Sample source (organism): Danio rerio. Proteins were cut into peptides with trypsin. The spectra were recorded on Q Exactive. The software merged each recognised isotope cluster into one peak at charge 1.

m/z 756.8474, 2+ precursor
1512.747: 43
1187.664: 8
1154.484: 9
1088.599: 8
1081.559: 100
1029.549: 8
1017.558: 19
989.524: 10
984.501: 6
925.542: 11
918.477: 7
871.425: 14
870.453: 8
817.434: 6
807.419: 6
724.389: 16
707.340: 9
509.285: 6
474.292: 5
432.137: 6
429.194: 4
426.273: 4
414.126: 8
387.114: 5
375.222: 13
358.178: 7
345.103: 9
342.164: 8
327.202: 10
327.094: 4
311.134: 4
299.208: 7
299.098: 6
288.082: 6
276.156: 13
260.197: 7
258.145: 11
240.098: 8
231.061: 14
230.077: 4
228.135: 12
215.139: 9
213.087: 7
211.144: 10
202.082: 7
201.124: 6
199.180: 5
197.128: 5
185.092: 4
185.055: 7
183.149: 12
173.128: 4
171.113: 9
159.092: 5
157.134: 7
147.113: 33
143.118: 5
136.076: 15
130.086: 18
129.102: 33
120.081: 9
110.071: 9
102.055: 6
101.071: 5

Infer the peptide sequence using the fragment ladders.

In neutral form, the 2+ precursor at m/z 756.8474 has a mass of 1511.680 Da.

y ladder as read from the C-terminus, with water plus a proton (19.018) as the base:
y1 147.113: +128.095 = K
y2 276.156: +129.043 = E
y3 375.222: +99.066 = V
y4 474.292: +99.070 = V
y6 724.389: +250.097 = a gap that could be S + Y
y7 871.425: +147.036 = M(+15.99)
y8 984.501: +113.076 = L/I
y9 1081.559: +97.058 = P
MH+ exceeds the last y ion by 431.13, corresponding to an unresolved gap

The b-ion series, read from the N-terminus, with a start of 1.007 (one proton):
b2 231.061: +230.054 = perhaps D + D
b3 288.082: +57.021 = G
b4 345.103: +57.021 = G
b5 432.137: +87.034 = S

What the steps support is (230.054 Da)GGSPLM(+15.99)(250.097 Da)VVEK; they leave the rest open. Any L could be I.

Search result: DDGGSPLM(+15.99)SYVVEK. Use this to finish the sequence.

Gap 230.054 -> DD (230.054)
Gap 250.097 -> SY (250.095)
Total: 1511.681 Da calculated, 1511.680 Da from the precursor.

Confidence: 99%
Explained peaks: y1 +K = 147.113 | y2 +E = 276.156 | y3 +V = 375.222 | y4 +V = 474.292 | y6 +SY = 724.389 | y7 +M(+15.99) = 871.425 | y8 +L = 984.501 | y9 +P = 1081.559 | b2 +DD = 231.061 | b3 +G = 288.082 | b4 +G = 345.103 | b5 +S = 432.137 | y1-H2O = 129.102 | y1-NH3 = 130.086 | y2-H2O = 258.145 | y9-CH4SO = 1017.558 | b4-H2O = 327.094 | b5-H2O = 414.126 | internal-PL-CO = 183.149 | internal-SP = 185.092 | internal-GGS = 202.082 | internal-PL = 211.144 | internal-DGG = 230.077 | internal-PLM(+15.99) = 358.178 | internal-PLM(+15.99)SYV = 707.340 | imm E = 102.055 | imm Y = 136.076